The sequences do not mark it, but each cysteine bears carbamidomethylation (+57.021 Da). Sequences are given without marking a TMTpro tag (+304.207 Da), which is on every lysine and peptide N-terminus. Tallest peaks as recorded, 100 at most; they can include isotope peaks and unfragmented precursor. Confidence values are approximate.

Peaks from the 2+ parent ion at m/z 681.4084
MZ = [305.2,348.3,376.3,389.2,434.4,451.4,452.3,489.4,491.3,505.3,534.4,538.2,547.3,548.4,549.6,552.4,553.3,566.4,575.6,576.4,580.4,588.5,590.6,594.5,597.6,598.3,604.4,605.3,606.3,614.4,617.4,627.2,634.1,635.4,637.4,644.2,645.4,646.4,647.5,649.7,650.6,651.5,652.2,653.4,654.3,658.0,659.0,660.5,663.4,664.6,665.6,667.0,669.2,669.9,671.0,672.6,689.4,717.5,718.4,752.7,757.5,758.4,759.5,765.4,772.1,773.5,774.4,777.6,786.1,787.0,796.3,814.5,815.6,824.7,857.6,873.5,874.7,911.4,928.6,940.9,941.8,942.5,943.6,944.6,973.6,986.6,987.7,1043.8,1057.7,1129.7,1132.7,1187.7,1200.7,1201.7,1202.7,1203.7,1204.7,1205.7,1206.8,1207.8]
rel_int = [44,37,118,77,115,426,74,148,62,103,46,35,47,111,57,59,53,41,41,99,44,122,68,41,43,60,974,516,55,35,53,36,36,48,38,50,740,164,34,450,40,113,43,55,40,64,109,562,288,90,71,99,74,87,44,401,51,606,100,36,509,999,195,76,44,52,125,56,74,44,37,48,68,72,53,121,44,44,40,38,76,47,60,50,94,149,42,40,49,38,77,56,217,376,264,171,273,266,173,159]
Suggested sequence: ALVGQAELTR
Confidence: 0.85
Modified residues: only the fixed ones; Chemical formula: C53[13C]7H105N15[15N]2O18; Precursor mass error: +1.7 ppm; Explained intensity: 27%; Precursor neutral mass: 1360.802 Da; Order not shown by the fragments: A6-E7, L8-T9
Peak annotations: 389.2 is y3, 717.5 is y6, 774.4 is y7, 873.5 is y8, 986.6 is y9, 376.3 is b1, 489.4 is b2, 588.5 is b3, 645.4 is b4, 773.5 is b5, 973.6 is b7, 1187.7 is b9, 757.5 is y7-NH3, 348.3 is a1, 617.4 is a4, 672.6 is precursor-H2O^2+, 646.4 is b4 isotope, 718.4 is y6 isotope, 874.7 is y8 isotope, 987.7 is y9 isotope

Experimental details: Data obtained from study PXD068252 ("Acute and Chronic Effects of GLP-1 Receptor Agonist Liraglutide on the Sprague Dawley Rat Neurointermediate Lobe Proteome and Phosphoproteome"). The biological source of the sample is Rattus norvegicus. The proteins had been digested by trypsin. MS instrument: Orbitrap Fusion Lumos | fragmentation: CID. MS2 resolution: low (0.5 m/z tolerance).